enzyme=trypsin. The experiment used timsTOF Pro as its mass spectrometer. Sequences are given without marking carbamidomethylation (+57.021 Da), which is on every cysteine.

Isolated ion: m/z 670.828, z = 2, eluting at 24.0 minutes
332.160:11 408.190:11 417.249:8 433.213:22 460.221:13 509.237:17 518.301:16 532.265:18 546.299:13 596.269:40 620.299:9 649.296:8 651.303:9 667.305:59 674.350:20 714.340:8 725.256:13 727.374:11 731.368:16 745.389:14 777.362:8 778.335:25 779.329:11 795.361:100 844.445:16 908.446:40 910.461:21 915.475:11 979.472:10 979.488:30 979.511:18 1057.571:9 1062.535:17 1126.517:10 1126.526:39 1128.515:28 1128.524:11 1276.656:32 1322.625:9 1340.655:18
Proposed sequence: TLM(ox)ALQASTM(ox)NK (99%)
Chemical formula: C54H97N15O20S2
Calculated mass: 1339.6476 Da
Explained intensity: 71%
Bonds covered: 9 of 11
Precursor neutral mass: 1339.641 Da
Order not fixed by the main ion series: M10-K12
Fragment matches: 795.361 = y7; 667.305 = y6; 908.446 = y8; 596.269 = y5; 1126.526 = y10; 979.488 = y9; 778.335 = y7-NH3; 433.213 = b4; 674.350 = b6; 1340.655 = precursor; 509.237 = y4; 731.368 = y7-CH4SO; 844.445 = y8-CH4SO; 518.301 = a5; 745.389 = b7; 460.221 = int(M(ox)ALQ); 546.299 = b5; 408.190 = y3; 332.160 = int(LM(ox)A); 727.374 = b7-H2O; 915.475 = b9-H2O; 620.299 = y11 2+; 649.296 = y6-H2O; 777.362 = y7-H2O